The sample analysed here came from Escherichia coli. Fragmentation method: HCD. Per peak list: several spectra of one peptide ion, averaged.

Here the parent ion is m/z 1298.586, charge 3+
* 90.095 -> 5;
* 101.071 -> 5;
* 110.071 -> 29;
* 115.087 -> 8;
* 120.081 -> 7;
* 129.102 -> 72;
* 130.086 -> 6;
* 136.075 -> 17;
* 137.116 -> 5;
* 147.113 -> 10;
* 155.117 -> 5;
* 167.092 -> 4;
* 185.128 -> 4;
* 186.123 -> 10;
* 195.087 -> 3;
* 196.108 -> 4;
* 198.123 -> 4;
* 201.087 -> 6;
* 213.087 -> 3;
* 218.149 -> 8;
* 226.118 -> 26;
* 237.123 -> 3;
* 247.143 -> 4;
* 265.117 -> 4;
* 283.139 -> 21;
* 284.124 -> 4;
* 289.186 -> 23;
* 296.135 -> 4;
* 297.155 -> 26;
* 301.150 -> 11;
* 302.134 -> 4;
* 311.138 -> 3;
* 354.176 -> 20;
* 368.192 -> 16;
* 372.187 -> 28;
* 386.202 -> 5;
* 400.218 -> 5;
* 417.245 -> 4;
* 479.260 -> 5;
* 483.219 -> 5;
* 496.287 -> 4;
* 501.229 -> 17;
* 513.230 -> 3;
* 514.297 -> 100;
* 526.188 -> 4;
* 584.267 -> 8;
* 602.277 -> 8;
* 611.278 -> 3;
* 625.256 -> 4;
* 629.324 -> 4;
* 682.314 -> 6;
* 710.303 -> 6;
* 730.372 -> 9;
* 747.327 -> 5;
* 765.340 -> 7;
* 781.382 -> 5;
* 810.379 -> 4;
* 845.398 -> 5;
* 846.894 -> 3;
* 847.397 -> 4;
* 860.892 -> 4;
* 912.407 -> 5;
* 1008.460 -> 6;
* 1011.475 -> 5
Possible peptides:
* DGKAETYFVALDDTGHVINSGYQTCAEYDTDPQAAK (fairly confident)
PTMs: none
Chemical formula: C168H249N43O62S
Monoisotopic mass: 3892.7374 Da
Bonds covered: 17 of 35
Taxon: Escherichia coli
Order taken from the database: D1-K3, A10-H16, V17-E27
Fragment ions:
101.071	imm. Q
110.071	imm. H
120.081	imm. F
129.102	y1-H2O
130.086	y1-NH3
136.075	imm. Y
147.113	y1
167.092	int GH-CO
185.128	int AL
186.123	int GK
195.087	int GH
198.123	int PQ-CO
201.087	int AE
213.087	int DP
218.149	y2
226.118	int PQ
237.123	int TY-CO
247.143	int FV
265.117	int TY
283.139	b3-H2O
284.124	b3-NH3
289.186	y3
296.135	int TGH
297.155	int PQA
301.150	b3
302.134	int AET
311.138	int YF
354.176	b4-H2O
368.192	int PQAA
372.187	b4
386.202	int GKAE
400.218	y4-NH3
417.245	y4
483.219	b5-H2O
501.229	b5
514.297	y5
584.267	b6-H2O
602.277	b6
629.324	y6
730.372	y7
747.327	b7-H2O
765.340	b7
845.398	y8
860.892	b16 2+
912.407	b8
1008.460	y9
1011.475	b9